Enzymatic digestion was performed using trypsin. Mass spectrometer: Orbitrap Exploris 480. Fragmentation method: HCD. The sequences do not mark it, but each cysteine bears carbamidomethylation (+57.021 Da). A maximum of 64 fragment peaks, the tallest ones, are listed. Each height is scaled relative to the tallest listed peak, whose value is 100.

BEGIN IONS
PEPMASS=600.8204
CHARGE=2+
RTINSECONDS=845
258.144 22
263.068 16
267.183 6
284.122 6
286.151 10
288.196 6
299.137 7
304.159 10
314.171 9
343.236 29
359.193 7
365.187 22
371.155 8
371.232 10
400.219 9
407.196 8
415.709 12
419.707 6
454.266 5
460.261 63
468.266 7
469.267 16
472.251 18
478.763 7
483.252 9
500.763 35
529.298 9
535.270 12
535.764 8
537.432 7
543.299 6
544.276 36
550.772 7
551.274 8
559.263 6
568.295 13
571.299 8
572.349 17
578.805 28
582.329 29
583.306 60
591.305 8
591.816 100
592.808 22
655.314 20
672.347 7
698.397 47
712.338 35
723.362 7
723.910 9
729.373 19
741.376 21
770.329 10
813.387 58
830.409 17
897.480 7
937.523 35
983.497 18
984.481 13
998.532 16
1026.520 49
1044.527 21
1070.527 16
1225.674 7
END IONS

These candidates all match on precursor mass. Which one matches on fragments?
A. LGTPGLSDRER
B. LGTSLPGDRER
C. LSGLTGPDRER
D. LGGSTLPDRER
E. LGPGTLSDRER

Answer: C
The number of matched b and y ions is 6 for A, 9 for B, 16 for C, 8 for D and 6 for E.

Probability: 99%
Matched peaks: y2 = 304.159, y3 = 460.261, y5 = 672.347, y6 = 729.373, y6++ = 365.187, y7 = 830.409, y7++ = 415.709, y8++ = 472.251, y9++ = 500.763, y10++ = 544.276, b3 = 258.144, b4 = 371.232, b6 = 529.298, b8 = 741.376, b9 = 897.480, b10 = 1026.520, y2-H2O = 286.151, y5-NH3 = 655.314, y6-NH3 = 712.338, y7-NH3 = 813.387, y7-NH3++ = 407.196, y9-NH3 = 983.497, y10-NH3 = 1070.527, y10-H2O++ = 535.270, y10-NH3++ = 535.764, b5-H2O = 454.266, b8-H2O = 723.362, a4 = 343.236, a10 = 998.532, precursor-H2O++ = 591.816, internal SGLT = 359.193, internal TGPD = 371.155